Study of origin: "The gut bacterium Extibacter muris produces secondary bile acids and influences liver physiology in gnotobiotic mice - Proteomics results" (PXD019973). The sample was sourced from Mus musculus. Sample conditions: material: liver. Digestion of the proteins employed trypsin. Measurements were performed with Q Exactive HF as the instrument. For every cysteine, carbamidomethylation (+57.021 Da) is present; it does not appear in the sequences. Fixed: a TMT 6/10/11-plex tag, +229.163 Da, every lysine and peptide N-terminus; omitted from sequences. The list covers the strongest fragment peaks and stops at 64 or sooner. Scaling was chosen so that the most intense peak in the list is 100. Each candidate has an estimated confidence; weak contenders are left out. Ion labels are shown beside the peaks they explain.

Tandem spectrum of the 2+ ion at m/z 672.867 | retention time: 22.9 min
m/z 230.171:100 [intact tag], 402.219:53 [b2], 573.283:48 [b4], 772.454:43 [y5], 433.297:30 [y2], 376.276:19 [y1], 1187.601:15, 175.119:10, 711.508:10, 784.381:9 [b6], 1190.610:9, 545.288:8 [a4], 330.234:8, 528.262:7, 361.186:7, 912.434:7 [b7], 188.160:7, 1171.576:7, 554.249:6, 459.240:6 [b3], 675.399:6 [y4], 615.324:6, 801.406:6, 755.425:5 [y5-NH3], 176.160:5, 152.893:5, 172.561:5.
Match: GDGNPNQGK (confidence 99%)
Molecular formula: C50[13C]8H95N15[15N]2O19; Calculated mass: 1343.7199 Da; Cleavages seen: 7 of 8; Protein's organism: Mus musculus; Measured neutral mass: 1343.719 Da; Residues the ladder does not order: G1-D2